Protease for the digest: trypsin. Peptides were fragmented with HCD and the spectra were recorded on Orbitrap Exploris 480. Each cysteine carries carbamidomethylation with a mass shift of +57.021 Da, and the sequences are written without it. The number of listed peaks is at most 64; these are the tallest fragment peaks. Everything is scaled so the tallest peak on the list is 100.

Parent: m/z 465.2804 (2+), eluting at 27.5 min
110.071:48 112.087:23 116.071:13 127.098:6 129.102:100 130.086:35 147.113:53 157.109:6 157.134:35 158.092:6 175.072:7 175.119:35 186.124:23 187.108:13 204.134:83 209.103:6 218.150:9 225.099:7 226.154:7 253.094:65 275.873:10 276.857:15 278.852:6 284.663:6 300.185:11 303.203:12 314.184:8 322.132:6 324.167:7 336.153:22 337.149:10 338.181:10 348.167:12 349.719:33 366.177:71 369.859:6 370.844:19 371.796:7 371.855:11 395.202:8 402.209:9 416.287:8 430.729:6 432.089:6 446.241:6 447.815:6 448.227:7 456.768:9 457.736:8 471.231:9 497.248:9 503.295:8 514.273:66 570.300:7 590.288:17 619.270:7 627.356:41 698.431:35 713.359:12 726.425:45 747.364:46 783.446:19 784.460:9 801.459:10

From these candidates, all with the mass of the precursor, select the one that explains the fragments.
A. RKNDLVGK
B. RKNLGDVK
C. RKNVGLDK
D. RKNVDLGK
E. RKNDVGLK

Choice A, RKNDLVGK. Ion matches (b and y): 9 for A, 2 for B, 2 for C, 4 for D and 4 for E.

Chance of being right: 98%
Annotation:
| m/z | ion |
|---|---|
| 147.113 | y1 |
| 204.134 | y2 |
| 303.203 | y3 |
| 416.287 | y4 |
| 514.273 | b4 |
| 627.356 | b5 |
| 314.184 | b5 2+ |
| 726.425 | b6 |
| 783.446 | b7 |
| 129.102 | y1-H2O |
| 130.086 | y1-NH3 |
| 186.124 | y2-H2O |
| 187.108 | y2-NH3 |
| 497.248 | b4-NH3 |
| 698.431 | a6 |
| 456.768 | precursor-NH3 2+ |
| 112.087 | imm R-NH3 |